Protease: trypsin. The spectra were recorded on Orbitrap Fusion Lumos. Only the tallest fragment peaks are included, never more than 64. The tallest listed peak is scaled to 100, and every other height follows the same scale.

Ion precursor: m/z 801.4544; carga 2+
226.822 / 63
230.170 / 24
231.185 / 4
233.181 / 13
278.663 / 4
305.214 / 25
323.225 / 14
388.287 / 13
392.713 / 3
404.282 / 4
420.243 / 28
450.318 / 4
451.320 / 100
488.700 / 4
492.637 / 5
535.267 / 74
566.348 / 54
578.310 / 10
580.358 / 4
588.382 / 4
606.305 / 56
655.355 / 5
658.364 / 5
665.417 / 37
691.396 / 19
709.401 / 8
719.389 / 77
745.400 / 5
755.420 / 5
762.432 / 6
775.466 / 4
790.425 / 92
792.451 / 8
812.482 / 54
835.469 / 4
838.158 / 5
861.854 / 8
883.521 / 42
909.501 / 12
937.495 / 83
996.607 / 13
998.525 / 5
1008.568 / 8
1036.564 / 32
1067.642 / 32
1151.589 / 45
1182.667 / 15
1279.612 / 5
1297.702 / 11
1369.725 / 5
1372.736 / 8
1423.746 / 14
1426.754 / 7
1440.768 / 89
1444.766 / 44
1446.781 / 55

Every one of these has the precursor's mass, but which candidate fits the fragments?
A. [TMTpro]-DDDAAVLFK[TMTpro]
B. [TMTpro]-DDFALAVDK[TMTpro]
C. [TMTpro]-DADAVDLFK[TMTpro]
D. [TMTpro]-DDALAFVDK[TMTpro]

Answer: D
Number of matched b and y ions: 6 for A, 10 for B, 6 for C and 16 for D.

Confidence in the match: 0.99
Annotation:
451.320 → y1
566.348 → y2
665.417 → y3
812.482 → y4
883.521 → y5
996.607 → y6
1067.642 → y7
1182.667 → y8
420.243 → b1
535.267 → b2
606.305 → b3
719.389 → b4
790.425 → b5
937.495 → b6
1036.564 → b7
1151.589 → b8
578.310 → a3
691.396 → a4
762.432 → a5
909.501 → a6
1008.568 → a7
792.451 → precursor-H2O^2+
305.214 → cleaved tag